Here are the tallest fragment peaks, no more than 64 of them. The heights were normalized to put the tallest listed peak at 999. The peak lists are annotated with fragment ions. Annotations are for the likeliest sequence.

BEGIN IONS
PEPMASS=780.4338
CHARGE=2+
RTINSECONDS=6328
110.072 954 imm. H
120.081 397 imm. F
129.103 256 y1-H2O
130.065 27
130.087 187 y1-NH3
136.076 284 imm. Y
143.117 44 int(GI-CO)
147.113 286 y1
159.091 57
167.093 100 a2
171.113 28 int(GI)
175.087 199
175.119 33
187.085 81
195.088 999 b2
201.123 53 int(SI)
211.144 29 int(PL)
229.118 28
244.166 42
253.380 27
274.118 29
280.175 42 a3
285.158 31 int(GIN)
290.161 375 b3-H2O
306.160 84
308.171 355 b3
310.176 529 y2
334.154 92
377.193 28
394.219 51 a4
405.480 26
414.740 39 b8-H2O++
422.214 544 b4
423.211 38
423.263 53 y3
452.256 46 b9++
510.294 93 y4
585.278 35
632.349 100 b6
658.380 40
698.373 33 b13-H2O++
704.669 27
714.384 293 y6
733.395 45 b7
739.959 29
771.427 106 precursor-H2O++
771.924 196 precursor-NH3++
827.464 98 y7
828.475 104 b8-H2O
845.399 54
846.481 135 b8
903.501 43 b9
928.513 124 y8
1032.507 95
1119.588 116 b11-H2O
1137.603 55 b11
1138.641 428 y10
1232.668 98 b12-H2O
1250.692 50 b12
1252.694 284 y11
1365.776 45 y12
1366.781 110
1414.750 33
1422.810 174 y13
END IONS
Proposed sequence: HGINPLTIGFSIYK
ID confidence: 99%
Molecular formula: C74H114N18O19
Monoisotopic mass: 1558.8508 Da
Explained intensity: 87%
Backbone bonds with an ion: 12 of 13
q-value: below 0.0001
From protein: Uncharacterized protein (NEMVEDRAFT_v1g243450, A7S7W7)
Residues the ladder does not order: P5-L6

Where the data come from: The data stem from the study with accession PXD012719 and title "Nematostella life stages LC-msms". The sample is from Nematostella vectensis. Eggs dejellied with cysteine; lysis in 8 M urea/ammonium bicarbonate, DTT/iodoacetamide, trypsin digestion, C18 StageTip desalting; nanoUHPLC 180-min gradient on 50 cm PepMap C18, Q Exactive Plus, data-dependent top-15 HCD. enzyme=trypsin. Peptide fragmentation: HCD.